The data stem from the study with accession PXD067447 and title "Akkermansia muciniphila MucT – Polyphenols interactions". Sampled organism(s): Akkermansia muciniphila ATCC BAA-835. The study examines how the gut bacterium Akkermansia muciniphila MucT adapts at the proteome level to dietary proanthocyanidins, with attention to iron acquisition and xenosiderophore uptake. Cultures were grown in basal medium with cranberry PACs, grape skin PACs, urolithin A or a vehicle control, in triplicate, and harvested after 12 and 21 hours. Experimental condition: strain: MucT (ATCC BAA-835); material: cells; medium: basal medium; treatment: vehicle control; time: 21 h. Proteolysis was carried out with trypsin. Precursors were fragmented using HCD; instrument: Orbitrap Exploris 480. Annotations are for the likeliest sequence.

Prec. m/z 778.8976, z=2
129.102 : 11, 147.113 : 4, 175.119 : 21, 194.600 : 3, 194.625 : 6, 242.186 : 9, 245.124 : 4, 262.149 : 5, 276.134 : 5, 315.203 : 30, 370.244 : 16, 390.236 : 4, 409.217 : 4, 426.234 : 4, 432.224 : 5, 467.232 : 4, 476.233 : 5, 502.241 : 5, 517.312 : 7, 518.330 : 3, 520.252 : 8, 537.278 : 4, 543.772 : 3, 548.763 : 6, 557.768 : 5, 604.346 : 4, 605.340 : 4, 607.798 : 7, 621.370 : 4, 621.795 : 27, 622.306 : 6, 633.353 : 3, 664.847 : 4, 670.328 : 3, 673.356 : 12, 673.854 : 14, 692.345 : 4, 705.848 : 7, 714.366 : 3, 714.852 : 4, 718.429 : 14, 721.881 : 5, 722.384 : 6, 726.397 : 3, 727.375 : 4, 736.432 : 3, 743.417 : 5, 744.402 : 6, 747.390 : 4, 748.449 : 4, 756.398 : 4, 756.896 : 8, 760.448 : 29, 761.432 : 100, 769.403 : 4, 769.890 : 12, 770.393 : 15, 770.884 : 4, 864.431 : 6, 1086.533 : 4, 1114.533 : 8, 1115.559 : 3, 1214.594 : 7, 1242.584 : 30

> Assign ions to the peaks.
129.102 [y1-H2O], 147.113 [y1], 315.203 [y3], 426.234 [y4-NH3], 467.232 [b8-H2O++], 476.233 [b8++], 548.763 [b9-H2O++], 557.768 [b9++], 621.795 [b10++], 670.328 [b11++], 705.848 [b12++], 727.375 [b6], 769.890 [precursor-H2O++], 770.393 [precursor-NH3++], 864.431 [b7], 1086.533 [a9], 1114.533 [b9], 1214.594 [a10], 1242.584 [b10]

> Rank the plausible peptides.
ARLQEEHSYQPAK
Reliability: near certain, 99%

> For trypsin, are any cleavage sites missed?
1 missed, following R2.

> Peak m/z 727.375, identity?
At m/z 727.375 the ion is b6, which denotes the first 6 residues (ARLQEE), charge 1+.